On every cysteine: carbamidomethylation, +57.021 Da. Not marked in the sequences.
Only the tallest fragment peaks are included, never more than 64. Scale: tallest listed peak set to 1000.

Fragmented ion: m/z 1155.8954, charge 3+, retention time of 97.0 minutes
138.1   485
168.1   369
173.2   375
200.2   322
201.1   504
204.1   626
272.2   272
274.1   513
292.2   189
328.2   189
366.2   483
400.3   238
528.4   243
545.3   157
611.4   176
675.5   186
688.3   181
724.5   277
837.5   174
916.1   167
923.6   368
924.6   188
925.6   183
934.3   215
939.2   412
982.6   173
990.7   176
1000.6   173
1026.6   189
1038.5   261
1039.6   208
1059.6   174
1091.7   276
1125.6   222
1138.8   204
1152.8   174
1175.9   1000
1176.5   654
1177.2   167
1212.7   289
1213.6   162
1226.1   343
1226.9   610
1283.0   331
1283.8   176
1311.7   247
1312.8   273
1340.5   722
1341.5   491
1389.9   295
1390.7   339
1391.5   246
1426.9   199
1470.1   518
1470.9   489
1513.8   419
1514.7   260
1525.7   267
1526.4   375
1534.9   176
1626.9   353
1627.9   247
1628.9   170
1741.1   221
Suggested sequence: TVAQQCVDLTPAYAAHLLSDVSSDTFSGASTPR, 99%
Modified residues: only the fixed ones
Theoretical neutral mass: 3464.6518 Da
Precursor mass error: +3.6 ppm
Explained intensity: 48%
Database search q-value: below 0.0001
Species: Toxoplasma gondii
Residues whose order the peaks leave open: T1-V2, A3-Q4, P11-A12, H16-L17, T25-F26, S27-R33
What each peak is:
1175.9	y(23)(2+)
1340.5	y(26)(2+)
1470.1	y(28)(2+)
201.1	b(2)
1513.8	y(15)
939.2	y(18)(2+)
173.2	a(2)
923.6	y(9)
1626.9	y(16)
1226.1	y(24)(2+)
1283.0	y(25)(2+)
1389.9	y(27)(2+)
1212.7	y(12)
724.5	b(13)(2+)
1091.7	y(21)(2+)
272.2	y(2) or b(3)
1038.5	y(10)
1514.7	y(15) 13C
1627.9	y(16) 13C
1311.7	y(13)
528.4	b(5)
400.3	b(4)
1125.6	y(11)
1039.6	y(10) 13C
1426.9	y(14)
924.6	y(9) 13C
675.5	y(7)
688.3	b(6)

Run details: The sample material stems from Toxoplasma gondii. Digested with trypsin. Source instrument: Orbitrap Eclipse. The fragment scans are low resolution (about ±0.5 m/z).